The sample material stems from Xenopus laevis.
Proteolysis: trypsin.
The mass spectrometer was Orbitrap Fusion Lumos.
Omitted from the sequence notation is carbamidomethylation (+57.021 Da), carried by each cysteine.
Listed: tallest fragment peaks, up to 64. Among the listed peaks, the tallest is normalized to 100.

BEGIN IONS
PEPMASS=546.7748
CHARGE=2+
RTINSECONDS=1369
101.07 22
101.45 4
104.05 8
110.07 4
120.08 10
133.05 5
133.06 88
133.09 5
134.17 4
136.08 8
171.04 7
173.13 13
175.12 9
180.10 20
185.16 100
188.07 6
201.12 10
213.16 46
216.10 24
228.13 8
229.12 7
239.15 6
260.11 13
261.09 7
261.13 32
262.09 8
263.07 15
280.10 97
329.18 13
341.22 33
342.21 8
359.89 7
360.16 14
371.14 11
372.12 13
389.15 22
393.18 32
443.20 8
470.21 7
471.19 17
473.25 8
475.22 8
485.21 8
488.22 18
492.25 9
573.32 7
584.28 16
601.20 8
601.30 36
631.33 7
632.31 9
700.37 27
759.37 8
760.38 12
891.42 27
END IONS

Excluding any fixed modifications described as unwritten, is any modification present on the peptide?
Yes: oxidation on M8.

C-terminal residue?
Asparagine, i.e. N.

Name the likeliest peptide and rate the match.
LVQMEVLM(ox)N
Est. probability: 99%

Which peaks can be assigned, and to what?
imm(Q) 101.07
imm(M) 104.05
y1 133.06
a2 185.16
EV-CO internal 201.12
b2 213.16
y2-CH4SO 216.10
VQ internal 228.13
EV internal 229.12
QM internal 260.11
LM(ox) internal 261.13
y2-H2O 262.09
y2-NH3 263.07
y2 280.10
y3-CH4SO 329.18
b3 341.22
MEV internal 360.16
QME-H2O internal 371.14
QME internal 389.15
y3 393.18
MEVL internal 473.25
y4-NH3 475.22
VQME internal 488.22
y4 492.25
b5-NH3 584.28
b5 601.30
b6 700.37

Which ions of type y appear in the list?
y1, y2, y3 and y4.

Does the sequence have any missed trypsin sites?
It has none.